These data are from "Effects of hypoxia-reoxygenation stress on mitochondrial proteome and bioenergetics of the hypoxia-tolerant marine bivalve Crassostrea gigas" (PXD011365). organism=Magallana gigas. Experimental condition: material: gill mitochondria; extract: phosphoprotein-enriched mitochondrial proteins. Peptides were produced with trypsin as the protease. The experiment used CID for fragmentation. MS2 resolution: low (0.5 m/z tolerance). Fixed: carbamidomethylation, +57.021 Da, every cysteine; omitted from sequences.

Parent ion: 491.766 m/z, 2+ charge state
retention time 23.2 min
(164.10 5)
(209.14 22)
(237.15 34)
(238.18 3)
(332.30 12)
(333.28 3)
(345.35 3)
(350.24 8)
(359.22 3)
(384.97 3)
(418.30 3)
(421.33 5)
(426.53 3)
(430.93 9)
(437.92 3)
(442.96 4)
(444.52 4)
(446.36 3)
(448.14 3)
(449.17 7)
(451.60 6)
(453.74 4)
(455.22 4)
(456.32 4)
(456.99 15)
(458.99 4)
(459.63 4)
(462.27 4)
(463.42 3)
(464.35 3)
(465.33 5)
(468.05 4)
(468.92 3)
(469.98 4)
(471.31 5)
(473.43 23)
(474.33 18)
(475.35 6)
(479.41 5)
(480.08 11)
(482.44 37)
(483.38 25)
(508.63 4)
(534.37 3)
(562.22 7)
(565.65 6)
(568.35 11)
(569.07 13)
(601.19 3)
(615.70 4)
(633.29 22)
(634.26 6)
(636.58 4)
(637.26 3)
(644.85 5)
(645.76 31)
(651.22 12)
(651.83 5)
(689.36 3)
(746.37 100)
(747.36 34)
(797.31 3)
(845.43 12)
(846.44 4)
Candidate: HVIAICNR
ID confidence: 0.99
Chemical formula: C41H71N15O11S | Monoisotopic mass: 981.5178 Da | Intensity explained: 49% | Observed mass: 981.517 Da | Residues the ladder does not order: C6-R8
Peak identities: a2+ (209.14) | b2+ (237.15) | b3-H2O+ (332.30) | b3+ (350.24) | b4+ (421.33) | y3+ (449.17) | prec-H2O++ (482.44) | b5+ (534.37) | y4+ (562.22) | y5+ (633.29) | y5+ M+1 (634.26) | y6+ (746.37) | y6+ M+1 (747.36) | y7+ (845.43) | y7+ M+1 (846.44)